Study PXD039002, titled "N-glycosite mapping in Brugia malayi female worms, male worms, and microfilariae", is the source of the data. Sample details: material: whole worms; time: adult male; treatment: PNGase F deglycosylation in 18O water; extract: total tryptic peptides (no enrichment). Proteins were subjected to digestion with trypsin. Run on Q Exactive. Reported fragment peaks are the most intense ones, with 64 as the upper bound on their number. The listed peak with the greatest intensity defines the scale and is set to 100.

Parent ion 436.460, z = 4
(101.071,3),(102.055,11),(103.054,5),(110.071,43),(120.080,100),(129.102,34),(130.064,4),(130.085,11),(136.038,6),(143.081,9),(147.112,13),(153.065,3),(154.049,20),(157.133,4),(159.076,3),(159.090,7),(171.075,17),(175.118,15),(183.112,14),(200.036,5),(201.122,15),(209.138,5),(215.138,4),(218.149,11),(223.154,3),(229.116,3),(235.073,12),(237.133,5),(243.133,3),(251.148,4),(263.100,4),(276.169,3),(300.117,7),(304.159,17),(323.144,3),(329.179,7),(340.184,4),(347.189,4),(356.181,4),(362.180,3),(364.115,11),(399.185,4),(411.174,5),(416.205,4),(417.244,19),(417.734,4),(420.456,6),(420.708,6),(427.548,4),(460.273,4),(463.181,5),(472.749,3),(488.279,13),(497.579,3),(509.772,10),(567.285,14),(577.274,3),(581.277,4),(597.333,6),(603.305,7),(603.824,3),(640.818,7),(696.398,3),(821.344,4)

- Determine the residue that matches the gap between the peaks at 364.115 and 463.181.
  Spacing 99.066 -> valine (V), residue mass 99.068.

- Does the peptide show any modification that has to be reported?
  The answer is yes: oxidation on M2.

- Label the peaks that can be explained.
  {"147.112": "y1 +K", "218.149": "y2 +A", "347.189": "y3 +E", "460.273": "y4 +L", "597.333": "y5 +H", "696.398": "y6 +V", "509.772": "y9(2+) +GQH", "340.184": "y9(3+)", "567.285": "y10(2+) +D", "640.818": "y11(2+) +F", "427.548": "y11(3+)", "235.073": "b2 +SM(+15.99)", "364.115": "b3 +E", "463.181": "b4 +V", "129.102": "y1-H2O", "130.085": "y1-NH3", "201.122": "y2-NH3", "329.179": "y3-H2O", "472.749": "y8-NH3(2+)", "171.075": "b2-CH4SO", "300.117": "b3-CH4SO", "399.185": "b4-CH4SO", "420.456": "precursor-CH4SO(4+)", "209.138": "internal HV-CO", "215.138": "internal LE-CO", "223.154": "internal HL-CO", "229.116": "internal EV", "237.133": "internal HV", "243.133": "internal LE", "251.148": "internal HL", "263.100": "internal FD", "323.144": "internal GQH", "101.071": "imm(Q)", "102.055": "imm(E)", "110.071": "imm(H)", "120.080": "imm(F)", "420.708": "precursor-CH4SO(4+)+i"}

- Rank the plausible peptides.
  #1 SM(+15.99)EVFDGQHVHLEAK, probability 99%

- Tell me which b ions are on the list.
  b2, b3 and b4.